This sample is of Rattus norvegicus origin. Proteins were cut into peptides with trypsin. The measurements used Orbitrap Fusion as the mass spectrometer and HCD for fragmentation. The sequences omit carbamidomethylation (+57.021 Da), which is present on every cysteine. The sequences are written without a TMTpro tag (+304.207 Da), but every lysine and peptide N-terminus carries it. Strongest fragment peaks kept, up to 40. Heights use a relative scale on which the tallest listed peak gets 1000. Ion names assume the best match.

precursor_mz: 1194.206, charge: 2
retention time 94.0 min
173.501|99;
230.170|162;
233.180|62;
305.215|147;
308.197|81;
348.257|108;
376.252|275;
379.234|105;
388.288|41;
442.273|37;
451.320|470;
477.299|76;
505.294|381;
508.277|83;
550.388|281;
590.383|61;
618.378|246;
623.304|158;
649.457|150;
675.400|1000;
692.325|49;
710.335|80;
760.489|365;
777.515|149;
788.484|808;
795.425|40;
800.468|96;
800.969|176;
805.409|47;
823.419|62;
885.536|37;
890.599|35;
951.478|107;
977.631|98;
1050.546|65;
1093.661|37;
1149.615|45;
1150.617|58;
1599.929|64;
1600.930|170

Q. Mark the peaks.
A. y1 = 451.320, y2 = 550.388, y3 = 649.457, y4 = 777.515, y5 = 890.599, y6 = 977.631, y12 = 1599.929, y12++ = 800.468, b1 = 376.252, b2 = 505.294, b3 = 618.378, b4 = 675.400, b5 = 788.484, b6 = 885.536, y4-NH3 = 760.489, a1 = 348.257, a2 = 477.299, a3 = 590.383, int(LPP) = 308.197, int(PPLA) = 379.234, int(PPLAE) = 508.277, int(PPLAED) = 623.304, intact tag = 305.215, y12++ iso1 = 800.969

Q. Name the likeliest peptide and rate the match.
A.
#1 AELGLPPLAEDSIQVVK, 99%

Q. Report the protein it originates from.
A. Striatin interacting protein 2 (Strip2, A0A8I6G7M4), residues 306 to 322; the same sequence is also encoded elsewhere (other genes: 1).